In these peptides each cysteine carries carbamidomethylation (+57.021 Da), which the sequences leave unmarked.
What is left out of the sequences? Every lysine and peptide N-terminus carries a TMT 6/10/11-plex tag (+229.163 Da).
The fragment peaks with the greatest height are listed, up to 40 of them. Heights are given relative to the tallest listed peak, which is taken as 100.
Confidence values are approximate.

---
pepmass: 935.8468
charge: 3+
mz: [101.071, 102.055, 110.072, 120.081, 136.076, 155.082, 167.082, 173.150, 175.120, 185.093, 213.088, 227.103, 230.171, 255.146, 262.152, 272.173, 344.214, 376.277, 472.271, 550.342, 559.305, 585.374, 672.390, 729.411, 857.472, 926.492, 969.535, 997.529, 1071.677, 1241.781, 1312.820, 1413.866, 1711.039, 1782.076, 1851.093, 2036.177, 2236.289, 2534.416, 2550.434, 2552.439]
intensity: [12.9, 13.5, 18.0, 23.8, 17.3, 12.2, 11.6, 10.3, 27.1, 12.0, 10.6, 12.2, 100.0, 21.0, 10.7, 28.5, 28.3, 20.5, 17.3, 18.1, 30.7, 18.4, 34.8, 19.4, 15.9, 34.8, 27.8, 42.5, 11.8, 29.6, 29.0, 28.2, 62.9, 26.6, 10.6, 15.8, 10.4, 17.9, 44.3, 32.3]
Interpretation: NQSLGQS[Phospho]APSLTAGLKELSLPR 99%
Mods: phosphorylation on S7
Formula: C113[13C]8H208N31[15N]2O40P
Monoisotopic mass: 2804.5203 Da
Precursor error: -0.6 ppm
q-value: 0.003
Taxon: Homo sapiens
Measured neutral mass: 2804.519 Da
Peaks accounted for: 101.071: imm Q, 102.055: imm E, 167.082: internal-PS-H2O, 175.120: y1, 185.093: internal-PS, 230.171: cleaved tag, 255.146: y2-NH3, 272.173: y2, 344.214: b1, 472.271: b2, 559.305: b3, 585.374: y5, 672.390: b4, 729.411: b5, 857.472: b6, 926.492: b7-H3PO4, 997.529: b8-H3PO4, 1071.677: y7, 1241.781: y9, 1312.820: y10, 1413.866: y11, 1711.039: y14, 1782.076: y15, 1851.093: y16-H3PO4, 2036.177: y18-H3PO4, 2236.289: b18-H3PO4

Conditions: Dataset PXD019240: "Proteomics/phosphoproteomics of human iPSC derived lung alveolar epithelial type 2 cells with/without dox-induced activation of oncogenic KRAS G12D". The sample was prepared from Homo sapiens. Sample conditions: strain: iPSC line with NKX2-1 GFP and SFTPC tdTomato reporters; material: iPSC-derived alveolar epithelial type 2 cells; genotype: doxycycline-inducible KRAS G12D in AAVS1; extract: phosphopeptide enrichment; tmt mix: doxycycline vs vehicle. Cleavage enzyme: trypsin. Analysis was carried out on Q Exactive HF-X. The peak lists were processed by MaxQuant, which moves fragments of known charge to their 1+ m/z.